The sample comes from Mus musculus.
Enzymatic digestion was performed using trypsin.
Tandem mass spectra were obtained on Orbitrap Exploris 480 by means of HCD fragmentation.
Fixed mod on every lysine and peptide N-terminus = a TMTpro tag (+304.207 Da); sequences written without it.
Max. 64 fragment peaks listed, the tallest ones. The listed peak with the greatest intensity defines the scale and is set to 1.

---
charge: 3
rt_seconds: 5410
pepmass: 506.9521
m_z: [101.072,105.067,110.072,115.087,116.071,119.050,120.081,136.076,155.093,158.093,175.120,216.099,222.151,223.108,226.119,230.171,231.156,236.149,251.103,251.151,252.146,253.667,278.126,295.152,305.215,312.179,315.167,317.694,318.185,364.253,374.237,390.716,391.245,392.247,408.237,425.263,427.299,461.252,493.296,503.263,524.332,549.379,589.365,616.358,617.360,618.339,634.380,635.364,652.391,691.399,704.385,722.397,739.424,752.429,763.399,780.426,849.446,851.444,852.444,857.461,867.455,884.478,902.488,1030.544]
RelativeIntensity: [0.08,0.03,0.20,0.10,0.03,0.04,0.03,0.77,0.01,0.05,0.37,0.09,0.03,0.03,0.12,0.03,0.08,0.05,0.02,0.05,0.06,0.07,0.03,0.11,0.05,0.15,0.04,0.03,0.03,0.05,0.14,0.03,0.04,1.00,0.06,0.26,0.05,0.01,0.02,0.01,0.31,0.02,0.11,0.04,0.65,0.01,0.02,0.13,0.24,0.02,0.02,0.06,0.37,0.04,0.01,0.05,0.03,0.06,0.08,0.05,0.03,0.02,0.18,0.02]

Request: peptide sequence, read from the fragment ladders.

At charge 3+, a precursor m/z of 506.9521 gives a neutral mass of 1517.834 Da.

y series read C-terminus first; origin at water plus a proton (19.018):
y1 175.120: +156.102 = R
y2 312.179: +137.059 = H
y3 425.263: +113.084 = L/I
y4 524.332: +99.069 = V
y5 652.391: +128.059 = Q
y6 739.424: +87.033 = S
y7 902.488: +163.064 = Y
y8 1030.544: +128.056 = Q
From: last y ion; to: whole peptide (MH+); difference: 488.30 = a gap, perhaps P + S, after taking off the terminal +304.21

b series read N-terminus first; origin at a proton (1.007):
b1 392.247: +391.240 = S with the terminal +304.21
b3 617.360: +225.113 = a gap, perhaps P + Q
b4 780.426: +163.066 = Y
b5 867.455: +87.029 = S

From b 392.247, y 1030.544 and the neutral mass: 97.06 = P

Match: SPQYSQVIHR, calculated mass 1517.828 Da. The steps do not tell L from I, so the letters chosen there are not shown by the ladders.

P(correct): 99%
Identified fragments:
392.247: b1
136.076: imm Y
617.360: b3
739.424: y6
175.120: y1
524.332: y4
425.263: y3
652.391: y5
110.072: imm H
902.488: y7
312.179: y2
635.364: y5-NH3
226.119: int(PQ)
589.365: a3
295.152: y2-NH3
216.099: int(SQ)
101.072: imm Q
722.397: y6-NH3
408.237: y3-NH3
158.093: y1-NH3
780.426: b4
364.253: a1
305.215: tag ion
251.151: int(IH)
752.429: a4
315.167: int(SQV)
849.446: b5-H2O
223.108: int(YS-CO)
318.185: y5-NH3²⁺
867.455: b5
884.478: y7-H2O
251.103: int(YS)
1030.544: y8
763.399: b4-NH3